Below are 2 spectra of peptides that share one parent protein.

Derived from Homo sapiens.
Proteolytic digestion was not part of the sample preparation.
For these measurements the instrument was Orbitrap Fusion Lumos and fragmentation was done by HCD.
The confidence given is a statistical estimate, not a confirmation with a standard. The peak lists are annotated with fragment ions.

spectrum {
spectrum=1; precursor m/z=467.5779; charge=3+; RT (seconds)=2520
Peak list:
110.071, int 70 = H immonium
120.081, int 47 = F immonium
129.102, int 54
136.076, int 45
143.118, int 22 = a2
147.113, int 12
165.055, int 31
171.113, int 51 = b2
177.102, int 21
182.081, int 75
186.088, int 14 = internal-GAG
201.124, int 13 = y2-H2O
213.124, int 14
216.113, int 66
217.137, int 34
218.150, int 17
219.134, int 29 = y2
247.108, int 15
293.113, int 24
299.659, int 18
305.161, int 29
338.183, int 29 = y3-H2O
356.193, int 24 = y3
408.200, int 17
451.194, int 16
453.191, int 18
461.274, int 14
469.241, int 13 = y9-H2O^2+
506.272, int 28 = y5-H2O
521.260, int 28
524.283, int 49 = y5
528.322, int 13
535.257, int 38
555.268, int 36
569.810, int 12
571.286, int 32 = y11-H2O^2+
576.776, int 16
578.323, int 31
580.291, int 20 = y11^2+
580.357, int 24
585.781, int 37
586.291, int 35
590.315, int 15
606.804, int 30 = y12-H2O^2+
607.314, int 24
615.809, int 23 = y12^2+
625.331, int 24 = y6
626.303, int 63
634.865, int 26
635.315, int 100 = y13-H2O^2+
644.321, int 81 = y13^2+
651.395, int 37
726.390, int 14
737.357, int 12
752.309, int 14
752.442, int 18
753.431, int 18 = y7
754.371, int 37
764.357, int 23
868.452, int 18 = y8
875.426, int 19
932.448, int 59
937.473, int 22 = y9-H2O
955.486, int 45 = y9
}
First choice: LGAGFSDKTPAHTV
Confidence: very high

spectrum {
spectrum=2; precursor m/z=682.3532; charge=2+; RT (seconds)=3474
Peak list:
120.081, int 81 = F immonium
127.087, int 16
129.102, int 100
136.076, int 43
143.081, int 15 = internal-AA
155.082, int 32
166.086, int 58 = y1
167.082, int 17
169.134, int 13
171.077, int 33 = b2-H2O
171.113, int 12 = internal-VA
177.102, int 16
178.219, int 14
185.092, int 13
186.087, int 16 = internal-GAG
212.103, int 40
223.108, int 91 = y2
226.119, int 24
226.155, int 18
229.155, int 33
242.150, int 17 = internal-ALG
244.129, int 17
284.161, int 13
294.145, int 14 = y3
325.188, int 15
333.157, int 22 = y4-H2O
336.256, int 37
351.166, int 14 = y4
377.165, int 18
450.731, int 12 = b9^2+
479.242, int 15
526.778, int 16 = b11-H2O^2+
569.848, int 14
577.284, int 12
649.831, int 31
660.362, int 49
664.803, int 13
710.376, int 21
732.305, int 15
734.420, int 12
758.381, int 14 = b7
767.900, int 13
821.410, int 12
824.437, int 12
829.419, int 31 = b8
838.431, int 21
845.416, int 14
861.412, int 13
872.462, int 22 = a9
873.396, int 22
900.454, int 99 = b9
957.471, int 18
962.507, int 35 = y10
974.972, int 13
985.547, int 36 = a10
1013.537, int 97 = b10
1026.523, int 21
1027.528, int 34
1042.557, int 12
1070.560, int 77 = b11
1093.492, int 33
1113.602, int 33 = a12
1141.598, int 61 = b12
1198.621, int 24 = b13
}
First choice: TSNVAREAALGAGF
Confidence: very high

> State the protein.
Trifunctional enzyme subunit beta, mitochondrial (HADHB, P55084).

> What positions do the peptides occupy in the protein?
TSNVAREAALGAGF (112-125), LGAGFSDKTPAHTV (121-134).

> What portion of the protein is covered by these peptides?
That is 23 of 474 residues, so 5%.